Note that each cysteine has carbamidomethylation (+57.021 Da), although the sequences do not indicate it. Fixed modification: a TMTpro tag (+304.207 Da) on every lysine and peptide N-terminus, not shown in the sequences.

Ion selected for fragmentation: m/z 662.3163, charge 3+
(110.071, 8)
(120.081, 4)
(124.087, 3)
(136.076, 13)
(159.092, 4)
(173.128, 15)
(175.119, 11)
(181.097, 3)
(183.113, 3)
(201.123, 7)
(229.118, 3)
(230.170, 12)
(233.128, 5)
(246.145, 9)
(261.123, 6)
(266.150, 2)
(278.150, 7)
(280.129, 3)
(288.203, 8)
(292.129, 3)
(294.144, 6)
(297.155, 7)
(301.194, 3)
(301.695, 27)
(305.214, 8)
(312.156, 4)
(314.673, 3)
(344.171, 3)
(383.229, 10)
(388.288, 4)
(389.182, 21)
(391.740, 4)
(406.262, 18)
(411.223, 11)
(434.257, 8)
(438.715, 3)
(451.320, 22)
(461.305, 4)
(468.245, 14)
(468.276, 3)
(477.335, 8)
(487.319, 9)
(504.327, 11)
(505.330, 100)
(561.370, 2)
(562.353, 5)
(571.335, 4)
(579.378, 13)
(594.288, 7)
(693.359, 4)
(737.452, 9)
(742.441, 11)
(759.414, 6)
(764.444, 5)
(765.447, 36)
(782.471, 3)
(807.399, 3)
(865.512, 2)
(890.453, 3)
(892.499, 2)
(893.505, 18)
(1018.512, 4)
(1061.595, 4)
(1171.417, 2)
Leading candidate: ECVNCGAMSTPLWR (highly likely)
PTMs: only the fixed ones | Intensity explained: 14% | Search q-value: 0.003 | Source protein: Transcription factor GATA-4 (GATA4, P43694) | Location: 216-229 | Organism: Homo sapiens | Stretches of unproven order: G6-A7, S9-T10, P11-W13
Explained peaks:
immonium W: 159.09
y1: 175.12
intact tag: 305.21
y2-NH3: 344.17
a1: 406.26
b1: 434.26
y4: 571.34
b2: 594.29
b3: 693.36
y6: 759.41
b4: 807.40
y7: 890.45
y9: 1018.51

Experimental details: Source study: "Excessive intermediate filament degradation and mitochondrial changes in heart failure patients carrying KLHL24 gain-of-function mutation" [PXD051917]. Biological source: Homo sapiens. Proteolysis was carried out with trypsin. The instrument was Orbitrap Exploris 480, and the fragmentation method was HCD.